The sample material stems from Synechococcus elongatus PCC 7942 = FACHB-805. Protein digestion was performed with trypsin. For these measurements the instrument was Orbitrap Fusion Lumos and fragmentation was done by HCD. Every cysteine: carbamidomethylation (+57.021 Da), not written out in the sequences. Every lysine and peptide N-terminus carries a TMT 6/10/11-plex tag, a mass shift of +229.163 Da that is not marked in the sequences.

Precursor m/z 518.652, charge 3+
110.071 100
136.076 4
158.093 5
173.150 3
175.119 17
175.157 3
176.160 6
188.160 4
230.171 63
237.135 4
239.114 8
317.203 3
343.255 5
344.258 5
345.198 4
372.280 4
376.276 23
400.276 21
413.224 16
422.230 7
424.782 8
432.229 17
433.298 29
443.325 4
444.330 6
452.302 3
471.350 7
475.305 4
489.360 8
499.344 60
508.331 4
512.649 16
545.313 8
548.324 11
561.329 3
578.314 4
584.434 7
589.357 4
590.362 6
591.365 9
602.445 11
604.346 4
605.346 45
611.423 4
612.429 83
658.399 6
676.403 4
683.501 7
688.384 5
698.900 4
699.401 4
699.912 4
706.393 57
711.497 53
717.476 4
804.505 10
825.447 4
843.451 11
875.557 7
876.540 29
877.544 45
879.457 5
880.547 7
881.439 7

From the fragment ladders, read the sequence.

Precursor neutral mass is 1552.934 Da (m/z 518.652, charge state 3+).

From the C-terminus, the y series, with water plus one proton (19.018) as its origin:
y1 376.276: +357.258 = K(+229.16)
y2 433.298: +57.022 = G
y3 548.324: +115.026 = D
y4 605.346: +57.022 = G
y5 706.393: +101.047 = T
y6 843.451: +137.058 = H
Spacing between the final y ion and MH+: 710.49 = a stretch of undetermined residues

b ions, from the N-terminus, starting at a proton (1.007):
b2 400.276: +399.269 = a gap that fits A + V, or G + L/I, after taking off the terminal +229.16 (order open)
b3 499.344: +99.068 = V
b4 612.429: +113.085 = L/I
b5 711.497: +99.068 = V

Together the steps give [399.269 Da]VLVHTGDGK, with each open stretch written as its mass. Leu and Ile weigh the same, so both are written L.

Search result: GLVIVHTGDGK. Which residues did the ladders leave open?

The gap of 399.269 is (+229.16)-GL, calculated 399.268.
The peptide's calculated mass is 1552.934 Da.

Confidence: 99%
Annotation: 376.276 is y1, 433.298 is y2, 548.324 is y3, 605.346 is y4, 706.393 is y5, 843.451 is y6, 422.230 is y6^2, 400.276 is b2, 499.344 is b3, 612.429 is b4, 711.497 is b5, 424.782 is b6^2, 475.305 is b7^2, 561.329 is b9^2, 688.384 is y5-H2O, 825.447 is y6-H2O, 413.224 is y6-H2O^2, 372.280 is a2, 471.350 is a3, 584.434 is a4, 683.501 is a5, 512.649 is prec-H2O^3, 237.135 is int VH, 239.114 is int HT, 110.071 is Imm-H, 230.171 is tag ion